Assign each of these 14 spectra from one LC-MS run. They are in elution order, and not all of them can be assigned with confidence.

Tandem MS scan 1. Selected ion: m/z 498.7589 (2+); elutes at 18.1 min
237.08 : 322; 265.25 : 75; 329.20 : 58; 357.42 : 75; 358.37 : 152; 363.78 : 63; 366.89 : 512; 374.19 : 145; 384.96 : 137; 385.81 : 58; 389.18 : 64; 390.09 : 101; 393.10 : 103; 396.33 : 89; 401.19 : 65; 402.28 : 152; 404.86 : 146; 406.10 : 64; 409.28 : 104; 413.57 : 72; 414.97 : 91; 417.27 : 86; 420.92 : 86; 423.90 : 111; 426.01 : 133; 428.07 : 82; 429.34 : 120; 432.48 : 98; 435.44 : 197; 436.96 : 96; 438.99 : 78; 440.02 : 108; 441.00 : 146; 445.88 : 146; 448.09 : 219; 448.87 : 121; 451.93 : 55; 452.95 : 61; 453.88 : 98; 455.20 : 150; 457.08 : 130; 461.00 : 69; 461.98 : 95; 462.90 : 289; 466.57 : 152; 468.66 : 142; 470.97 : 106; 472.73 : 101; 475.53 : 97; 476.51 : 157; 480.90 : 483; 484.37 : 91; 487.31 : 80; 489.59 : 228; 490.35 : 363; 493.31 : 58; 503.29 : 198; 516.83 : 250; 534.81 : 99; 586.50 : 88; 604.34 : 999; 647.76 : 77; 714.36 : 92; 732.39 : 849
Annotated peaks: 374.19 (y3+) | 503.29 (y4+) | 604.34 (y5+) | 732.39 (y6+) | 366.89 (y6++) | 265.25 (b2+) | 393.10 (b3+) | 237.08 (a2+)
Candidate peptides: {"TYKTEAQR": "near certain, 98%"}
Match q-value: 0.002; Precursor neutral mass: 995.503 Da

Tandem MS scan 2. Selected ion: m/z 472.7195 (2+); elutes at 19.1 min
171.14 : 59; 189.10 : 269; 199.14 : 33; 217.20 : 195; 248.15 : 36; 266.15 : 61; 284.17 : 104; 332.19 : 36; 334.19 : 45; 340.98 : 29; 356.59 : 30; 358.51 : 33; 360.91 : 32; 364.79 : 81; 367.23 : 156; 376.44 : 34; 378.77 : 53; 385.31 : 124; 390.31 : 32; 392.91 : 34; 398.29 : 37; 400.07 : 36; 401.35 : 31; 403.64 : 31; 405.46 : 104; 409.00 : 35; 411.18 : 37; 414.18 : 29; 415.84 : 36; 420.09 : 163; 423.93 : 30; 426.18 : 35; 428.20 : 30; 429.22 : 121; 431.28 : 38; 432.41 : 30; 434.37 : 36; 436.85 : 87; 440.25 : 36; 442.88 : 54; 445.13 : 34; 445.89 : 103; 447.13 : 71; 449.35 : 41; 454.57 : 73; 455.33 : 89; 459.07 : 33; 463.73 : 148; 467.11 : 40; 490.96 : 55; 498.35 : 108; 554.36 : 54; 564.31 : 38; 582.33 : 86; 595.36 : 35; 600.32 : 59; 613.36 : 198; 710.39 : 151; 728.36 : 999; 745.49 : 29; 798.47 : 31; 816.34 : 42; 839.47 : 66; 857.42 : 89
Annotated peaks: 284.17 (y2+) | 385.31 (y3+) | 498.35 (y4+) | 613.36 (y5+) | 728.36 (y6+) | 364.79 (y6++) | 857.42 (y7+) | 217.20 (b2+) | 332.19 (b3+) | 798.47 (b7+) | 266.15 (y2-H2O+) | 367.23 (y3-H2O+) | 595.36 (y5-H2O+) | 710.39 (y6-H2O+) | 839.47 (y7-H2O+) | 199.14 (b2-H2O+) | 189.10 (a2+) | 429.22 (y7++ or b4-H2O+) | 463.73 (precursor-H2O++)
Candidate peptides: {"SEDDLTHK": "likely, 80%", "SEDDITHK": "long shot, 20%"}
Precursor neutral mass: 943.424 Da

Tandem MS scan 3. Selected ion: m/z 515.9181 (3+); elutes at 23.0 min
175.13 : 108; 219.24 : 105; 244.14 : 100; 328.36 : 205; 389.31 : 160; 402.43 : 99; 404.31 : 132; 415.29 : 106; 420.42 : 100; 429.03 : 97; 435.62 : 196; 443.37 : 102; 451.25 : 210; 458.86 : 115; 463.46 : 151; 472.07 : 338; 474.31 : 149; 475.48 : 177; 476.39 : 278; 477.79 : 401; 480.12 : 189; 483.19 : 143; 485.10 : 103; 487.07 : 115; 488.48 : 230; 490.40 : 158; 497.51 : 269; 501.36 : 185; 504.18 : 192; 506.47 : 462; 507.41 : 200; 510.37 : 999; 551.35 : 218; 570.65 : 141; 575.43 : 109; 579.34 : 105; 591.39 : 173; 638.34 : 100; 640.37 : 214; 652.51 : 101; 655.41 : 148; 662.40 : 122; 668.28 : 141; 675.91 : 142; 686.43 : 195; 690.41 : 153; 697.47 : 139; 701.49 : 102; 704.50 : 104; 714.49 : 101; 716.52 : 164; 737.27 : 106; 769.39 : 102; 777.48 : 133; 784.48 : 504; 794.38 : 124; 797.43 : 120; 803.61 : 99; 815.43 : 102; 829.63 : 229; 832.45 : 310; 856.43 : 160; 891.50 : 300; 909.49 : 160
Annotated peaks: 175.13 (y1+) | 655.41 (y5+) | 769.39 (y6+) | 856.43 (y7+) | 429.03 (y7++) | 477.79 (y12+++) | 591.39 (b5+) | 690.41 (b6+) | 777.48 (b7+) | 891.50 (b8+) | 579.34 (b10++) | 686.43 (b12++) | 244.14 (a2+) | 389.31 (y3+ or b7++)
Candidate peptides: {"DRFATVSNHEVDR": "near certain, 99%"}
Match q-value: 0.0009; Precursor neutral mass: 1544.732 Da

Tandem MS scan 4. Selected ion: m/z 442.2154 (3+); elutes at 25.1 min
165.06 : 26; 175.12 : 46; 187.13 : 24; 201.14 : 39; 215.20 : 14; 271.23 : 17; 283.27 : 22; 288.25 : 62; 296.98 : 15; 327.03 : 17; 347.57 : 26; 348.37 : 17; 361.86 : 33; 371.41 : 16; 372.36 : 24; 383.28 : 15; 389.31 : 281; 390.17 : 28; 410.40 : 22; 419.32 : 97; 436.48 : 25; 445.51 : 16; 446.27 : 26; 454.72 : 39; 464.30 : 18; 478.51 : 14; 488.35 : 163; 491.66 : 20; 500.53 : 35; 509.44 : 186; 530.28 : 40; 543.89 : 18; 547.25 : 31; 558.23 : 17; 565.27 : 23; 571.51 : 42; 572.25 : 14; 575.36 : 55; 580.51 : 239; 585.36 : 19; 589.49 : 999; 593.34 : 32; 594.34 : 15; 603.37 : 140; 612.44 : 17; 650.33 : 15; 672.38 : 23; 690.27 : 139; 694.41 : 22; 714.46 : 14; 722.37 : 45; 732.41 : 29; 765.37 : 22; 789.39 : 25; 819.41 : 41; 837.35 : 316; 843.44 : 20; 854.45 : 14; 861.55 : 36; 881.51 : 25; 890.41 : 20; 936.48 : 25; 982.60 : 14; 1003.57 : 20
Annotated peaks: 175.12 (y1+) | 288.25 (y2+) | 389.31 (y3+) | 488.35 (y4+) | 603.37 (y5+) | 732.41 (y6+) | 861.55 (y7+) | 509.44 (y8++) | 589.49 (y9++) | 593.34 (b4+) | 722.37 (b5+) | 361.86 (b5++) | 837.35 (b6+) | 419.32 (b6++) | 936.48 (b7+) | 372.36 (y3-NH3+) | 580.51 (y9-H2O++) | 446.27 (b3-H2O+) | 575.36 (b4-H2O+) | 819.41 (b6-H2O+) | 565.27 (a4+) | 390.17 (y3+ iso1) | 594.34 (b4+ iso1)
Candidate peptides: {"FC(cam)REEDVTLR": "near certain, 99%"}
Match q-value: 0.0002; Precursor neutral mass: 1323.624 Da

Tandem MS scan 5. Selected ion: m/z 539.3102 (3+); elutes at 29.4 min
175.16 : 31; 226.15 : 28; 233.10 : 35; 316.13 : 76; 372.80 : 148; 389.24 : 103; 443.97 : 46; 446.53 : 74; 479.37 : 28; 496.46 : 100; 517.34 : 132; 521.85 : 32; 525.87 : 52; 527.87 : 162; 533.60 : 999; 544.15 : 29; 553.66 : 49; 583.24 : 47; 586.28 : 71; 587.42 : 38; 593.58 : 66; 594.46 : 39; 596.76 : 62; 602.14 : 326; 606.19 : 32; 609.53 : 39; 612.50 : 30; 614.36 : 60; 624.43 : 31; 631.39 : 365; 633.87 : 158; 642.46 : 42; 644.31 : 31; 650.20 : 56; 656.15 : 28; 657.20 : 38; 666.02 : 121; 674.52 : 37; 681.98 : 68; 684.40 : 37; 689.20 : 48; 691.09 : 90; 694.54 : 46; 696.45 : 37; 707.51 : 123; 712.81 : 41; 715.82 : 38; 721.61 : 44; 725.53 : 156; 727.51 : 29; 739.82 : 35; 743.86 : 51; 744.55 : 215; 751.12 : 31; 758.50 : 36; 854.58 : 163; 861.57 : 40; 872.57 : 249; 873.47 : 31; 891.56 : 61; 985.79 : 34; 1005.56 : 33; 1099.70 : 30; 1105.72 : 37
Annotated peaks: 175.16 (y1+) | 389.24 (y3+) | 517.34 (y4+) | 631.39 (y5+) | 744.55 (y6+) | 372.80 (y6++) | 891.56 (y7+) | 446.53 (y7++) | 1105.72 (y9+) | 602.14 (y10++) | 666.02 (y11++) | 496.46 (y13+++) | 612.50 (b6+) | 725.53 (b7+) | 872.57 (b8+) | 1099.70 (b10+) | 721.61 (b13++) | 854.58 (b8-H2O+) | 533.60 (precursor-H2O+++) | 873.47 (b8+ iso1)
Candidate peptides: {"EGVKPTLFINKVDR": "near certain, 99%"}
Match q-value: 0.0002; Precursor neutral mass: 1614.909 Da

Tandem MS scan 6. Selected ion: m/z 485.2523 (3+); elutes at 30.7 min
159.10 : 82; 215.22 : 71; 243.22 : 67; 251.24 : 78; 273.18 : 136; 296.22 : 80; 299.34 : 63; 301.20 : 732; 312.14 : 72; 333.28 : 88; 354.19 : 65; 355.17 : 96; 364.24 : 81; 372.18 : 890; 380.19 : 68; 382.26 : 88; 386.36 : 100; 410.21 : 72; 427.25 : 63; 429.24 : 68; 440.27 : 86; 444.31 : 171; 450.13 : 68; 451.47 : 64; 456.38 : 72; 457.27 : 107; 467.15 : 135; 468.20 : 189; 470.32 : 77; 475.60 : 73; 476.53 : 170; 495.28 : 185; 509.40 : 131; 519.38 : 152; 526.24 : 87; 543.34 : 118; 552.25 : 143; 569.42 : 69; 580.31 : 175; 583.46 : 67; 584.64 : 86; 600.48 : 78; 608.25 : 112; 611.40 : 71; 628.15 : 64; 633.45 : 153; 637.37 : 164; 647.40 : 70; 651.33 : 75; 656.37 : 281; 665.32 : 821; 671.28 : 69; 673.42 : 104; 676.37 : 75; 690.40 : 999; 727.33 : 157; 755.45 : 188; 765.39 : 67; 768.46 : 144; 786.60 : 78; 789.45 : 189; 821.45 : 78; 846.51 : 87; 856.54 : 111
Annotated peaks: 333.28 (y3+) | 519.38 (y4+) | 633.45 (y5+) | 690.40 (y6+) | 789.45 (y7+) | 846.51 (y8+) | 251.24 (b2+) | 380.19 (b3+) | 495.28 (b4+) | 608.25 (b5+) | 665.32 (b6+) | 821.45 (b8+) | 468.20 (b9++) | 673.42 (y6-NH3+) | 386.36 (y7-H2O++) | 647.40 (b6-H2O+) | 580.31 (a5+) | 159.10 (imm(W))
Candidate peptides: {"IHEDLGVGNWSVK": "near certain, 99%"}
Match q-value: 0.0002; Precursor neutral mass: 1452.735 Da

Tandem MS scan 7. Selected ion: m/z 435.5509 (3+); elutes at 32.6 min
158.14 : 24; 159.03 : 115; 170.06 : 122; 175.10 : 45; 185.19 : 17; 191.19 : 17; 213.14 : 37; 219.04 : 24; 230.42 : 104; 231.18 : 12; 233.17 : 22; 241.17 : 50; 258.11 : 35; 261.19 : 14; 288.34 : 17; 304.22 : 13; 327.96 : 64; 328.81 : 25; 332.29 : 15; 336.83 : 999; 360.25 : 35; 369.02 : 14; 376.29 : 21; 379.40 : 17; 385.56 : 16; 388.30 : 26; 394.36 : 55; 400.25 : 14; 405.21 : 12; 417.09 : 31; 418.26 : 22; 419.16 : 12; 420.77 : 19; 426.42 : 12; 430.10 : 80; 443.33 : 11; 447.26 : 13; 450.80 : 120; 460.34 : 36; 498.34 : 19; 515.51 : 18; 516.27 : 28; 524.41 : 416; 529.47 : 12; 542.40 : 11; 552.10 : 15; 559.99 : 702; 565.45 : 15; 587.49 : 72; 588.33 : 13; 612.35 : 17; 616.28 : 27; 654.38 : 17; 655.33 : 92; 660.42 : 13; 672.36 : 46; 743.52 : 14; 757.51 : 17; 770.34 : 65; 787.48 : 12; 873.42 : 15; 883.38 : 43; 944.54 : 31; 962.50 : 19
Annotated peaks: 175.10 (y1+) | 460.34 (y3+) | 672.36 (y5+) | 336.83 (y5++) | 394.36 (y6++) | 450.80 (y7++) | 524.41 (y8++) | 559.99 (y9++) | 258.11 (b2+) | 158.14 (y1-NH3+) | 655.33 (y5-NH3+) | 770.34 (y6-NH3+) | 230.42 (y3++ or a2+) | 159.03 (imm(W))
Candidate peptides: {"WAFLDPDRER": "near certain, 99%"}
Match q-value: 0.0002; Precursor neutral mass: 1303.631 Da

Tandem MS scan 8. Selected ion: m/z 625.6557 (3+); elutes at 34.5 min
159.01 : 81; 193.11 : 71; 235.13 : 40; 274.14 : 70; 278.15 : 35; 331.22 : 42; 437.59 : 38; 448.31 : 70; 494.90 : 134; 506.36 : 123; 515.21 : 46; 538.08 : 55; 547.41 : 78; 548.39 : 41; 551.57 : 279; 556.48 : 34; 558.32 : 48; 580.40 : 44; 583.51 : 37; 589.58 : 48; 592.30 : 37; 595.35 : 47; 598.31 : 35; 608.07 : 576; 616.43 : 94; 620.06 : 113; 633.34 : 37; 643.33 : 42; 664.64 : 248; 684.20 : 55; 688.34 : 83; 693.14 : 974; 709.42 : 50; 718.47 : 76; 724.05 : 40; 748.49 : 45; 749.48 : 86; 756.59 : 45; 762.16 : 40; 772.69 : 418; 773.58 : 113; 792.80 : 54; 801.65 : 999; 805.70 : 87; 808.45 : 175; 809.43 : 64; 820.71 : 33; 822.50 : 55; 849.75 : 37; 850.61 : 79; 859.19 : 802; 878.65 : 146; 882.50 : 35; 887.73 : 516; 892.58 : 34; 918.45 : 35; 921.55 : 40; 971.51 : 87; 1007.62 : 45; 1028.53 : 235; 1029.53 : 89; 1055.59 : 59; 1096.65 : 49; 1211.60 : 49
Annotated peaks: 506.36 (y4+) | 718.47 (y6+) | 494.90 (y8++) | 551.57 (y9++) | 608.07 (y10++) | 664.64 (y11++) | 693.14 (y12++) | 772.69 (y13++) | 801.65 (y14++) | 859.19 (y15++) | 887.73 (y16++) | 159.01 (b2+) | 274.14 (b3+) | 331.22 (b4+) | 971.51 (y8-NH3+) | 878.65 (y16-H2O++) | 643.33 (b7-H2O+) | 620.06 (precursor-H2O+++)
Candidate peptides: {"TGDGC(cam)GLLLNRPDAFLR": "near certain, 99%"}
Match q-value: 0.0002; Precursor neutral mass: 1873.945 Da

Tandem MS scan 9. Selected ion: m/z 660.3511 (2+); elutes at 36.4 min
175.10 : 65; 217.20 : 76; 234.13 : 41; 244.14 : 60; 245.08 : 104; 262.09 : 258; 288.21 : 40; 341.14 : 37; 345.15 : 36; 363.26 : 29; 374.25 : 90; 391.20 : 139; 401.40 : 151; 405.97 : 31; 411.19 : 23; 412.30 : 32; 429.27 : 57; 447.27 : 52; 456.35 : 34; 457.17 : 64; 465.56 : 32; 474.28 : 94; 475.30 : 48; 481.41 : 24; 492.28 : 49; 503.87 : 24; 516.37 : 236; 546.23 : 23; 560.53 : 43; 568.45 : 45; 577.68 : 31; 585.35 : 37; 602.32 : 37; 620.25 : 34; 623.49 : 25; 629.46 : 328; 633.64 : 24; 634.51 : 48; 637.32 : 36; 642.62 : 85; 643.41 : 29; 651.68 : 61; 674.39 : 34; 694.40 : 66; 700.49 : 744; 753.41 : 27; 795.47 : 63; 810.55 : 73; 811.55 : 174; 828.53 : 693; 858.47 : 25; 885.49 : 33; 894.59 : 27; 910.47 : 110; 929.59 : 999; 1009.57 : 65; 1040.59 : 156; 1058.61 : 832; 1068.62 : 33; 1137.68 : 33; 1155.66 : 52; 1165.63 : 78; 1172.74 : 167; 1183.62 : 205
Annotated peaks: 175.10 (y1+) | 288.21 (y2+) | 401.40 (y3+) | 516.37 (y4+) | 629.46 (y5+) | 700.49 (y6+) | 828.53 (y7+) | 929.59 (y8+) | 1058.61 (y9+) | 1172.74 (y10+) | 262.09 (b2+) | 391.20 (b3+) | 492.28 (b4+) | 620.25 (b5+) | 810.55 (y7-H2O+) | 811.55 (y7-NH3+) | 1040.59 (y9-H2O+) | 1155.66 (y10-NH3+) | 244.14 (b2-H2O+) | 245.08 (b2-NH3+) | 374.25 (b3-NH3+) | 474.28 (b4-H2O+) | 602.32 (b5-H2O+) | 674.39 (b6-NH3+) | 234.13 (a2+) | 363.26 (a3+)
Candidate peptides: {"FNETQALDLLR": "near certain, 99%"}
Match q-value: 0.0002; Precursor neutral mass: 1318.688 Da

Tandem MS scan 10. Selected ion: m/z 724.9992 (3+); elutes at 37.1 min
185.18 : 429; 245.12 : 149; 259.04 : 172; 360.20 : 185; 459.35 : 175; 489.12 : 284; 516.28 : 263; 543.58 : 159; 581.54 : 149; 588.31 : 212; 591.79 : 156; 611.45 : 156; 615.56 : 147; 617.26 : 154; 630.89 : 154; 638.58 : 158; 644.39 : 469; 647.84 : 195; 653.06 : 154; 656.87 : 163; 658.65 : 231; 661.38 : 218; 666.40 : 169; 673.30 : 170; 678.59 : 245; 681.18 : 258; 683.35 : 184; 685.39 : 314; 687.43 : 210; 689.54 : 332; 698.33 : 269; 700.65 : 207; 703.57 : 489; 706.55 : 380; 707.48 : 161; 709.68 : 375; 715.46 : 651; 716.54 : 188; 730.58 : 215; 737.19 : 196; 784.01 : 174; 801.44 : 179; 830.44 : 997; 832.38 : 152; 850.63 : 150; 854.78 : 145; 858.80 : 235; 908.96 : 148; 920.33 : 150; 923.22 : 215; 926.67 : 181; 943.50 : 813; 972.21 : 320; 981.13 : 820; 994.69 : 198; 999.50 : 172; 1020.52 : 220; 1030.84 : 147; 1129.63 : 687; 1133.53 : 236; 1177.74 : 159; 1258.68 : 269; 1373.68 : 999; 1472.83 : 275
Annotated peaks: 459.35 (y3+) | 516.28 (y4+) | 644.39 (y5+) | 715.46 (y6+) | 830.44 (y7+) | 943.50 (y8+) | 1129.63 (y9+) | 1258.68 (y10+) | 1373.68 (y11+) | 1472.83 (y12+) | 737.19 (y12++) | 801.44 (y13++) | 858.80 (y14++) | 981.13 (y16++) | 1030.84 (y17++) | 926.67 (b16++) | 972.21 (y16-H2O++) | 683.35 (b6-H2O+) | 185.18 (a2+) | 687.43 (y11++ or y17+++) | 716.54 (y6+ iso1)
Candidate peptides: {"LVDEDEVDEWLDAQGHFR": "near certain, 99%"}
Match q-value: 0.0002; Precursor neutral mass: 2171.976 Da

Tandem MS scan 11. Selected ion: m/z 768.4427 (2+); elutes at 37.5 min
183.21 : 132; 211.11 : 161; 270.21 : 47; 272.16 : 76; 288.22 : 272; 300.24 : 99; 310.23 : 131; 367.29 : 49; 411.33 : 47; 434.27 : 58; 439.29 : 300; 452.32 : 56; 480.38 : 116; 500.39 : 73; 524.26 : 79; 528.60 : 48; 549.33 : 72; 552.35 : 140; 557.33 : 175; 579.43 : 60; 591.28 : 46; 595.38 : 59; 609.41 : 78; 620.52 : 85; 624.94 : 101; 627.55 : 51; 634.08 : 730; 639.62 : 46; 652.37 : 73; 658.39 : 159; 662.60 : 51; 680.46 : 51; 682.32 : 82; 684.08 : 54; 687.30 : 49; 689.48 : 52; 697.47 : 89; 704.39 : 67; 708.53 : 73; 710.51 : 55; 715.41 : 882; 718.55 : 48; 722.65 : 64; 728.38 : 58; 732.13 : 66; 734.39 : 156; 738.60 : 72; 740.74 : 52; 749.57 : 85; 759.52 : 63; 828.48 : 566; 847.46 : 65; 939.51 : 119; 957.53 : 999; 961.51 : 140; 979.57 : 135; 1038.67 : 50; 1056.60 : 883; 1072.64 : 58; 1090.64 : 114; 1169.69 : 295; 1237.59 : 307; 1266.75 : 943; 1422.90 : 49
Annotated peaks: 288.22 (y2+) | 500.39 (y4+) | 557.33 (y5+) | 658.39 (y6+) | 715.41 (y7+) | 828.48 (y8+) | 957.53 (y9+) | 1056.60 (y10+) | 1169.69 (y11+) | 1266.75 (y12+) | 634.08 (y12++) | 1422.90 (y14+) | 367.29 (b4+) | 480.38 (b5+) | 579.43 (b6+) | 708.53 (b7+) | 979.57 (b10+) | 697.47 (y7-H2O+) | 939.51 (y9-H2O+) | 1038.67 (y10-H2O+) | 624.94 (y12-H2O++) | 961.51 (b10-H2O+) | 452.32 (a5+) | 680.46 (a7+) | 759.52 (precursor-H2O++)
Candidate peptides: {"LGVPLVEIGTGPDIR": "near certain, 99%"}
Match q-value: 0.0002; Precursor neutral mass: 1534.871 Da

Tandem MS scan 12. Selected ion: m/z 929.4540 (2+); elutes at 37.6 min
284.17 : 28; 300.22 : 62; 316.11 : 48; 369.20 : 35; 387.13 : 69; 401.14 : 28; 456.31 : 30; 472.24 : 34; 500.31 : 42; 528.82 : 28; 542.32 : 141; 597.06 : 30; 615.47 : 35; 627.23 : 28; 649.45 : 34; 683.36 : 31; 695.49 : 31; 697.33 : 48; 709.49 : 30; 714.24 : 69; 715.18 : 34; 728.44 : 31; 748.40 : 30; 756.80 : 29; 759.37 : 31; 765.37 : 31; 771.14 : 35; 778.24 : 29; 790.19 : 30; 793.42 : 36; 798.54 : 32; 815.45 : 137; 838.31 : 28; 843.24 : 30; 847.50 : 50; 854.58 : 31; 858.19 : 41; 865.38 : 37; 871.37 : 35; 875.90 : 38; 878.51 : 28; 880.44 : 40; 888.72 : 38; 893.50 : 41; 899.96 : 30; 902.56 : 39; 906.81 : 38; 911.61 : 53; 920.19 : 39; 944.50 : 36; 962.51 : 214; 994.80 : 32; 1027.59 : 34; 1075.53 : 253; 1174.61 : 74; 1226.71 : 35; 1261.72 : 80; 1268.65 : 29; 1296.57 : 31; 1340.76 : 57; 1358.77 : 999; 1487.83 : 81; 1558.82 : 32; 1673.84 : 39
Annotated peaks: 542.32 (y4+) | 714.24 (y6+) | 815.45 (y7+) | 962.51 (y8+) | 1075.53 (y9+) | 1174.61 (y10+) | 1261.72 (y11+) | 1358.77 (y12+) | 1487.83 (y13+) | 1558.82 (y14+) | 1673.84 (y15+) | 300.22 (b3+) | 500.31 (b5+) | 697.33 (y6-NH3+) | 944.50 (y8-H2O+) | 1340.76 (y12-H2O+) | 765.37 (b8-H2O+) | 878.51 (b9-H2O+) | 472.24 (a5+) | 715.18 (y6+ iso1)
Candidate peptides: {"IADAEPSVLFTGDGFYR": "near certain, 99%"}
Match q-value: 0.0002; Precursor neutral mass: 1856.893 Da

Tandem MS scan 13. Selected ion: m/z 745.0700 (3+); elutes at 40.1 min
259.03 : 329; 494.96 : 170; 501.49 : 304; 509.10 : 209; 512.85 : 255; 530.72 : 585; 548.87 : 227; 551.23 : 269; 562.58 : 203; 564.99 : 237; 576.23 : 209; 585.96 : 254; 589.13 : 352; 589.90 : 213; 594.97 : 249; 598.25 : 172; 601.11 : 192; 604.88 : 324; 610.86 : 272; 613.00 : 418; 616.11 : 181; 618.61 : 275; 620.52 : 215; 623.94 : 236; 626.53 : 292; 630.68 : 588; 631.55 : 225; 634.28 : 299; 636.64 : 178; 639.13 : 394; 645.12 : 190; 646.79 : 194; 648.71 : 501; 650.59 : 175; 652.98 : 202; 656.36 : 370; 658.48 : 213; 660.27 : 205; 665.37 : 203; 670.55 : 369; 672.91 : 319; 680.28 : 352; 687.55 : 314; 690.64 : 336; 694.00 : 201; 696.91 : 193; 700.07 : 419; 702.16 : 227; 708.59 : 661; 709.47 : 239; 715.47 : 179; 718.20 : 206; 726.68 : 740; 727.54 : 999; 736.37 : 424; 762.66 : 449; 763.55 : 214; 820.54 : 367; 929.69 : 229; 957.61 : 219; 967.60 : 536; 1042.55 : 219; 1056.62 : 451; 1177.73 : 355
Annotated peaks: 501.49 (y5+) | 820.54 (y8+) | 967.60 (y9+) | 1177.73 (y11+) | 639.13 (y12++) | 626.53 (y19+++) | 957.61 (b11+) | 1056.62 (b12+) | 634.28 (b14++) | 736.37 (b16++) | 658.48 (a8+)
Candidate peptides: {"GALDSGGKVTAVPLFGFDGLVGR": "very likely, 90%"}
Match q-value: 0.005; Precursor neutral mass: 2232.188 Da

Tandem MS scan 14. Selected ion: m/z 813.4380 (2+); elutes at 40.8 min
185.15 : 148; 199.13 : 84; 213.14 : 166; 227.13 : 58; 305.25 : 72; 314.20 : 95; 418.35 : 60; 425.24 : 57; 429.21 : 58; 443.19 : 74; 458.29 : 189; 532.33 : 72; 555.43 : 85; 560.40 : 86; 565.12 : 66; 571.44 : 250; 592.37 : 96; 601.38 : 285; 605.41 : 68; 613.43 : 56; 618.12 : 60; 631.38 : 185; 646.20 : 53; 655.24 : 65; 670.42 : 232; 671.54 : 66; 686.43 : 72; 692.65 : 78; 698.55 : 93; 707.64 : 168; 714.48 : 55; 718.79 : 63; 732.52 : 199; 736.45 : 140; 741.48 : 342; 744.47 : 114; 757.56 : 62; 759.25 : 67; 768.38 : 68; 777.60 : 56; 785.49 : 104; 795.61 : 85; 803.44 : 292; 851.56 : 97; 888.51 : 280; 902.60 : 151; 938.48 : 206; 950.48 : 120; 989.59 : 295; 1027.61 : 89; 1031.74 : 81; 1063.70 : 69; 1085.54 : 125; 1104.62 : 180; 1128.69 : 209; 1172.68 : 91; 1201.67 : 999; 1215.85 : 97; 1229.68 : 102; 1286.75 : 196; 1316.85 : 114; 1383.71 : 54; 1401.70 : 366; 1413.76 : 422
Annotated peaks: 458.29 (y3+) | 571.44 (y4+) | 670.42 (y5+) | 741.48 (y6+) | 888.51 (y7+) | 989.59 (y8+) | 1104.62 (y9+) | 1201.67 (y10+) | 601.38 (y10++) | 1316.85 (y11+) | 1413.76 (y12+) | 707.64 (y12++) | 213.14 (b2+) | 425.24 (b4+) | 592.37 (y10-H2O++) | 698.55 (y12-H2O++) | 938.48 (b9-H2O+) | 185.15 (a2+) | 1027.61 (a10+) | 671.54 (y5+ iso1)
Candidate peptides: {"LVPDPDTFAVLPWR": "near certain, 99%"}
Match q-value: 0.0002; Precursor neutral mass: 1624.861 Da

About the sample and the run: The study cultivates the Antarctic nanohaloarchaeon Candidatus Nanohaloarchaeum antarcticus and shows it depends on the haloarchaeal host Halorubrum lacusprofundi. Proteomics of an enrichment co-culture rich in the nanohaloarchaeon assessed its metabolic pathways and the very large SPEARE protein. Protein from one culture was separated by gel electrophoresis into molecular-weight slices, and each slice was analysed. Conditions of this sample: run type: fraction series; organism: Candidatus Nanohaloarchaeum antarcticus with Halorubrum lacusprofundi (enrichment co-culture); material: cells (whole cell protein extract); extract: SDS-PAGE gel slice, in-gel trypsin digest; fraction: gel slice 95-175 kDa. Protein cleavage by trypsin. Measurements were performed with Orbitrap Fusion Lumos as the instrument. Fragment tolerance: 0.5 m/z.